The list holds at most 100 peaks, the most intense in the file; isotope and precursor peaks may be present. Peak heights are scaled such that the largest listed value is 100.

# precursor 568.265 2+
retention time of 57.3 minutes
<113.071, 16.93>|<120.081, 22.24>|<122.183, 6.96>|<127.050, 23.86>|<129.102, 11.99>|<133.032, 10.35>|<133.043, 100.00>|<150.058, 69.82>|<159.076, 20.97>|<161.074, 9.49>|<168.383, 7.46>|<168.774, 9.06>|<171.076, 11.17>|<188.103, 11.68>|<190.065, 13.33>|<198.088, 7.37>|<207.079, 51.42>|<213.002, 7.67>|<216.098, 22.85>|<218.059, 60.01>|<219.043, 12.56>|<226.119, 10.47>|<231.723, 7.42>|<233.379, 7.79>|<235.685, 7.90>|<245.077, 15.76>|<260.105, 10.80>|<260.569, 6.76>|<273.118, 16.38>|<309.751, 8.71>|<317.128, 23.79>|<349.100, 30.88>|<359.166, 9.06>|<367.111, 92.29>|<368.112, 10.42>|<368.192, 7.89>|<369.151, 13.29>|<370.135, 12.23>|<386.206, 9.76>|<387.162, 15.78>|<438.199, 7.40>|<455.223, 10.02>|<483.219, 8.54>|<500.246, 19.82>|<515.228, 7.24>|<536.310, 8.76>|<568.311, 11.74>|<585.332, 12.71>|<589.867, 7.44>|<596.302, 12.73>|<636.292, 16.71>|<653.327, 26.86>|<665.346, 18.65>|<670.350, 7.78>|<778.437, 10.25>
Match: NTGNLLGVC(+57.02)GM
Reliability: confident
Molecular formula: C45H78N14O16S2
Theoretical neutral mass: 1134.5162 Da
Backbone bonds with an ion: 8 of 10
Observed mass: 1134.515 Da
Cleavage: one end was not made by the enzyme
Fragment assignments: y1+ (150.058), y2+ (207.079), y3+ (367.111), b2+ (216.098), b3+ (273.118), b4+ (387.162), b5+ (500.246), b7+ (670.350), y3-H2O+ (349.100), b2-H2O+ (198.088), b4-H2O+ (369.151), b4-NH3+ (370.135), b5-NH3+ (483.219), b6-NH3+ (596.302), b7-NH3+ (653.327), a2+ (188.103), a4+ (359.166), internal TG (159.076), internal C(+57.02)G-CO (190.065), internal C(+57.02)G (218.059), internal VC(+57.02) (260.105), internal GVC(+57.02) (317.128), internal TGNL (386.206), immonium C(cam) (133.043), y3+ isotope (368.112)

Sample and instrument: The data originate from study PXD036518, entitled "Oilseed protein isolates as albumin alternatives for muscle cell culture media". The sample: organism: Glycine max; material: soybean protein isolate; extract: alkaline extraction, acid precipitation, soluble at pH 7.2, ultrafiltration 3 kDa. The sample was digested using trypsin. Instrument: Orbitrap Exploris 480, HCD.